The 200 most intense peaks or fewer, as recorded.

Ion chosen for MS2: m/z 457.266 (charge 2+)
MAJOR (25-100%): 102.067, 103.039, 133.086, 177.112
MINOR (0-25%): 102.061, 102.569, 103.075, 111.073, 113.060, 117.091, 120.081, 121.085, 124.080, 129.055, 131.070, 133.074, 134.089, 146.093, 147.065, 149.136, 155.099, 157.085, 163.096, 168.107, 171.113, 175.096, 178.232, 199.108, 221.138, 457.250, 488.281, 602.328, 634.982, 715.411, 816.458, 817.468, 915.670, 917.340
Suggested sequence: TPLSPSRR, probable
Calculated monoisotopic mass: 912.5141 Da
Backbone bonds with an ion: 2 of 7
Taxon: Mus musculus
Observed mass: 912.517 Da
Residues the ladder does not order: T1-P2, S4-R8
Peaks accounted for: 171.113 is a2 | 199.108 is b2 | 602.328 is y5 | 715.411 is y6

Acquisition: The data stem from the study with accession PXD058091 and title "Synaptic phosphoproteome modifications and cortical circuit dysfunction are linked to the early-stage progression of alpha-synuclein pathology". Species of origin: Mus musculus. Experimental condition: strain: C57; material: sensorimotor cortex homogenate; treatment: alpha-synuclein preformed fibrils; time: 3 months post-injection; extract: phosphopeptide enrichment (PolyMAC). Proteins were subjected to digestion with trypsin. The instrument was Orbitrap Fusion Lumos, and the fragmentation method was HCD.